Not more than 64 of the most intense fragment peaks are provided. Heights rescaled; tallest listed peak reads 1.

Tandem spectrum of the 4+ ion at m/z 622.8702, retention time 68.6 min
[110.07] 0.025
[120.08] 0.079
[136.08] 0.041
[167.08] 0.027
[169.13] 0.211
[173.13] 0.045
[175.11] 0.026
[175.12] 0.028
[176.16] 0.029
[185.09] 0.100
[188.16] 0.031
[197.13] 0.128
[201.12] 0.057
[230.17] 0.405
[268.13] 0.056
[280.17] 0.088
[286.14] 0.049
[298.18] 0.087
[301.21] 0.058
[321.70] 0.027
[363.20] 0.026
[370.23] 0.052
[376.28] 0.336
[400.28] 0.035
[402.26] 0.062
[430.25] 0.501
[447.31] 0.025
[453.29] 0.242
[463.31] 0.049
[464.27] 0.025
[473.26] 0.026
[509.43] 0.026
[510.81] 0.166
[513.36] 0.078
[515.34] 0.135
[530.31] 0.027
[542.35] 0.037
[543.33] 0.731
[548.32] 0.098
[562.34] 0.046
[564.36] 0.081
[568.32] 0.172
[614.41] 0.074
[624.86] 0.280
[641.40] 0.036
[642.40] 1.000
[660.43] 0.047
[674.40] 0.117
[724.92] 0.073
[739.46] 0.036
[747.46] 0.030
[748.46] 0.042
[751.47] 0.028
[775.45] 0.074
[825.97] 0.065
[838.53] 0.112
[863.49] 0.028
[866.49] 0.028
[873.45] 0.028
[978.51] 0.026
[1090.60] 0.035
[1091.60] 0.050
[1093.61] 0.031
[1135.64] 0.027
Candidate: [TMT6plex]-AEIVPVTTTVLDDK[TMT6plex]GDK[TMT6plex], 99%
Molecular formula: C102[13C]12H193N22[15N]3O35
Precursor error: +4.5 ppm
Explained intensity: 80%
Bond coverage: 15 of 16
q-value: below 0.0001
From protein: 3-ketoacyl-CoA thiolase A, peroxisomal (Acaa1a, Q921H8)
Position in protein: 221-237
Taxon: Mus musculus
Observed mass: 2487.452 Da
Order taken from the database: G15-D16
Explained peaks:
- 642.40: b4
- 543.33: b3
- 430.25: b2
- 230.17: whole tag
- 376.28: y1
- 624.86: y7^2+
- 453.29: y4^2+
- 169.13: internal-VP-28
- 568.32: y6^2+
- 510.81: y5^2+
- 515.34: a3
- 197.13: internal-VP
- 674.40: y8^2+
- 838.53: b6
- 548.32: y3
- 280.17: internal-PVT-18
- 298.18: internal-PVT
- 775.45: y10^2+
- 614.41: a4
- 724.92: y9^2+
- 825.97: y11^2+
- 402.26: a2
- 301.21: b1
- 201.12: internal-VT
- 173.13: internal-VT-28
- 739.46: b5
- 866.49: y12-18^2+
- 1135.64: y6
- 530.31: y3-18

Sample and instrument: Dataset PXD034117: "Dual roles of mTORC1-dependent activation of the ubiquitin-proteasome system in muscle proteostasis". The sample was sourced from Mus musculus. Sample conditions: material: skeletal muscle. The peptides come from proteins digested with trypsin. Spectrometer: Q Exactive HF.